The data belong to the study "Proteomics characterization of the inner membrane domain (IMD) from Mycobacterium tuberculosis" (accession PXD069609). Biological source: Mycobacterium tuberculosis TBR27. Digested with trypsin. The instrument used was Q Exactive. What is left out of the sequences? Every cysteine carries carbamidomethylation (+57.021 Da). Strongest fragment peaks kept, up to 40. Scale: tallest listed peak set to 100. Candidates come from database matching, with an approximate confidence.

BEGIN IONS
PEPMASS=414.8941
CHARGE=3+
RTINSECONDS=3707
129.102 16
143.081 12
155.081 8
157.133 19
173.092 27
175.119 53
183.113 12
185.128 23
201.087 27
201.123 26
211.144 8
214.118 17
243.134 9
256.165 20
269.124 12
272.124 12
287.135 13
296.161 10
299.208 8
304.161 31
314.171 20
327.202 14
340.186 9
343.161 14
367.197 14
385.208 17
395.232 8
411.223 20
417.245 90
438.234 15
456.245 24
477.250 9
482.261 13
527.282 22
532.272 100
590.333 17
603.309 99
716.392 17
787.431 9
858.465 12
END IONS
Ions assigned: internal AA 143.081 | internal LA-CO 157.133 | a2 173.092 | y1 175.119 | internal LA 185.128 | b2 201.087 | internal AAA 214.118 | internal EL 243.134 | internal LAA 256.165 | y2-NH3 287.135 | b3-H2O 296.161 | y2 304.161 | b3 314.171 | internal LAAA 327.202 | b4-H2O 367.197 | b4 385.208 | y3 417.245 | b5-H2O 438.234 | b5 456.245 | b6 527.282 | y4 532.272 | y5 603.309 | y6 716.392 | y7 787.431 | y8 858.465
Proposed sequence: AELAAALADIER [firm]
Molecular formula: C53H91N15O19
Calculated monoisotopic mass: 1241.6616 Da
Error: -0.9 ppm
Explained intensity: 79%
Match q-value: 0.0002
Taxon: Mycobacterium tuberculosis
Neutral mass: 1241.660 Da